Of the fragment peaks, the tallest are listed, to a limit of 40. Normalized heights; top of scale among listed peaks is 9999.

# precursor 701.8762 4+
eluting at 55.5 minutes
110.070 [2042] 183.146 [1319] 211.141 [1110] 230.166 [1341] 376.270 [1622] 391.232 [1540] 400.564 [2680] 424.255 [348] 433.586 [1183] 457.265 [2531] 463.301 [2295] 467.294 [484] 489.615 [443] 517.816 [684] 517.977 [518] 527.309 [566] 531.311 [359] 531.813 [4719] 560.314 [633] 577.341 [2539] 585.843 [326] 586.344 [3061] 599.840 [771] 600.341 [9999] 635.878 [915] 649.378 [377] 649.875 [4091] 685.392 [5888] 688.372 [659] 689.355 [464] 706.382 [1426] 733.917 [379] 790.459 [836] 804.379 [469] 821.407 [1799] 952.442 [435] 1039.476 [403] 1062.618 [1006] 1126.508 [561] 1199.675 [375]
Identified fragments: 110.070 immonium H; 183.146 int. PL-CO; 211.141 int. PL; 230.166 cleaved tag; 376.270 y1; 400.564 b6^3; 433.586 b7^3; 457.265 b8^3; 463.301 y2; 467.294 b4^2; 489.615 b9^3; 527.309 b10^3; 531.813 b5^2; 560.314 y3-NH3; 577.341 y3; 600.341 b6^2; 649.875 b7^2; 685.392 b8^2; 688.372 y4-H2O; 689.355 y4-NH3; 706.382 y4; 733.917 b9^2; 790.459 b10^2; 804.379 y5-NH3; 821.407 y5; 952.442 y6; 1039.476 y7; 1062.618 b5; 1126.508 y8; 1199.675 b6
Peptide call: (+229.16)-K(+229.16)FAQEHVAPLVSSMDENSK(+229.16)
Conf.: 0.99
Modified residues: a TMT 6/10/11-plex tag on the N-terminus, a TMT 6/10/11-plex tag on K1 and a TMT 6/10/11-plex tag on K19
Elemental formula: C115[13C]12H205N28[15N]3O37S
Calculated mass: 2803.5147 Da
Bonds covered: 15 of 18
Protein's organism: Mus musculus
Precursor neutral mass: 2803.476 Da

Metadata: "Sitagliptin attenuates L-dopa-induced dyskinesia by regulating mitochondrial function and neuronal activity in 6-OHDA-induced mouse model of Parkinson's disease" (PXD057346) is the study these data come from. Species of origin: Mus musculus. Recorded for this sample: run type: fraction series; material: striatum; mixed conditions: vehicle + L-dopa and sitagliptin + L-dopa; fraction: fraction 09. The proteins were cleaved with trypsin. Note that the data were acquired on Orbitrap Exploris 240 with HCD fragmentation.